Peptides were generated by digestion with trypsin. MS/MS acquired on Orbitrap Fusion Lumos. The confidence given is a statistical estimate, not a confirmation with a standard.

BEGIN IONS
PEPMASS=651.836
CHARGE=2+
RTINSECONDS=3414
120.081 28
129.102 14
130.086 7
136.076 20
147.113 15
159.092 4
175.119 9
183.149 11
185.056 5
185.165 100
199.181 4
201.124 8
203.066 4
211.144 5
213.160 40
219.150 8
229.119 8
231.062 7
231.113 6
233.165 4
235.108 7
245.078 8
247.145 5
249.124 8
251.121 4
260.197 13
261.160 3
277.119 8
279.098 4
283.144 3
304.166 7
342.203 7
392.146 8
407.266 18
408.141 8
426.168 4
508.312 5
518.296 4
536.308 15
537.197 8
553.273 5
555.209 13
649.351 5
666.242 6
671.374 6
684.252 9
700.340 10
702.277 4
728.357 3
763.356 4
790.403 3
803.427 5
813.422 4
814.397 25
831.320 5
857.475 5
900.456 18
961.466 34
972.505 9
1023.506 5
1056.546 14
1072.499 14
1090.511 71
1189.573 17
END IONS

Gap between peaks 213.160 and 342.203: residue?
The difference is 129.043, which corresponds to glutamate (E), residue mass 129.043.

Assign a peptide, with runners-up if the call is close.
IVEFYDEFLK [near certain]

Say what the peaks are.
147.11 -> y1; 260.20 -> y2; 407.27 -> y3; 536.31 -> y4; 814.40 -> y6; 961.47 -> y7; 1090.51 -> y8; 1189.57 -> y9; 213.16 -> b2; 342.20 -> b3; 129.10 -> y1-H2O; 130.09 -> y1-NH3; 518.30 -> y4-H2O; 1072.50 -> y8-H2O; 185.17 -> a2; 201.12 -> int. VE-CO; 229.12 -> int. VE; 233.17 -> int. FL-CO; 245.08 -> int. DE; 249.12 -> int. EF-CO; 261.16 -> int. FL; 277.12 -> int. EF; 279.10 -> int. YD; 392.15 -> int. DEF; 408.14 -> int. YDE; 426.17 -> int. FYD; 555.21 -> int. EFYD; 120.08 -> imm(F); 136.08 -> imm(Y)

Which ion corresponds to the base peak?
m/z 185.165 is a2: the first 2 residues (IV), charge 1+, minus CO.

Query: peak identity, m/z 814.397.
m/z 814.397: y6, the last 6 residues (YDEFLK), charge 1+.

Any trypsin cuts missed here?
No missed sites.